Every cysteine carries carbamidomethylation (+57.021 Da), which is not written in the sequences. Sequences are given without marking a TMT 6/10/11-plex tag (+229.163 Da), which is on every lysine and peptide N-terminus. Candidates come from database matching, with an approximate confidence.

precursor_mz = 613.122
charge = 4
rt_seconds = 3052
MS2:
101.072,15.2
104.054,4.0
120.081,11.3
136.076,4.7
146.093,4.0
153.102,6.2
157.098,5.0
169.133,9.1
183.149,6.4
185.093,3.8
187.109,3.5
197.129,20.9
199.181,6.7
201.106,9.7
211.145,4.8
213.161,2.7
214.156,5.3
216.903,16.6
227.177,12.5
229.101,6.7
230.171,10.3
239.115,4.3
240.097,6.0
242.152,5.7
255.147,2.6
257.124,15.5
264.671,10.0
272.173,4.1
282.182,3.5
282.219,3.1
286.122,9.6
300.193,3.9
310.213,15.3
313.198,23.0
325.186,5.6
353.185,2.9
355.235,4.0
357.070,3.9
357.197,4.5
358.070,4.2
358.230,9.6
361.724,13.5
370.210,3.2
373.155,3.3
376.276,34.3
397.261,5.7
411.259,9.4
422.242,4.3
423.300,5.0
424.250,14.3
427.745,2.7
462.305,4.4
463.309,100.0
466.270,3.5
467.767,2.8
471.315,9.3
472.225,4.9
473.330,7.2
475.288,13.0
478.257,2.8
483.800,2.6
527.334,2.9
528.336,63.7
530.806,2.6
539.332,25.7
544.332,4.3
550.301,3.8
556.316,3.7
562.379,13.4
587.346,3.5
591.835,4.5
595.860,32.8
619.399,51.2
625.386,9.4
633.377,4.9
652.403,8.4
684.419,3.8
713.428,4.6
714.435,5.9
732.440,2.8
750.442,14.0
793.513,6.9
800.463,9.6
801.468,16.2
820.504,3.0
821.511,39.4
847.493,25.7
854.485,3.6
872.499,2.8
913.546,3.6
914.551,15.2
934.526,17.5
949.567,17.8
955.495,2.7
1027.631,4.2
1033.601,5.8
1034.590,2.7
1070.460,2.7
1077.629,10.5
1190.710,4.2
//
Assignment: QLGPPVQQIILVSPMGVSK [near certain, 99%]
Monoisotopic mass: 2448.4544 Da; Intensity explained: 62%; Protein: General vesicular transport factor p115 (Uso1, P41542); Location: 152-170; Precursor neutral mass: 2448.459 Da; Order taken from the database: P5-V6
Annotation:
376.276 y1
463.309 y2
562.379 y3
619.399 y4
750.442 y5
847.493 y6
424.250 y6^2+
934.526 y7
467.767 y7^2+
1033.601 y8
358.230 b1
471.315 b2
528.336 b3
625.386 b4
821.511 b6
949.567 b7
1077.629 b8
1190.710 b9
793.513 a6
157.098 internal-GV
169.133 internal-PV-28
185.093 internal-SP
187.109 internal-VS
197.129 internal-PV
199.181 internal-II-28
201.106 internal-PM-28
213.161 internal-LV
214.156 internal-QI-28
227.177 internal-II
229.101 internal-PM
242.152 internal-QI
257.124 internal-QQ
282.182 internal-LVS-18
286.122 internal-PMG
300.193 internal-LVS
325.186 internal-PVQ
355.235 internal-QII
370.210 internal-QQI
373.155 internal-SPMG
422.242 internal-PPVQ
472.225 internal-PMGVS
550.301 internal-PPVQQ
101.072 immonium Q
104.054 immonium M
230.171 tag ion

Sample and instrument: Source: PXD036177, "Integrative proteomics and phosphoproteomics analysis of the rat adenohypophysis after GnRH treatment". The specimen is from Rattus norvegicus. Conditions of this sample: material: adenohypophysis; multiplexed conditions: negative control and GnRH (gonadorelin) treated. The digesting enzyme was trypsin. The peptide ions were fragmented by HCD; the mass spectrometer was Q Exactive HF.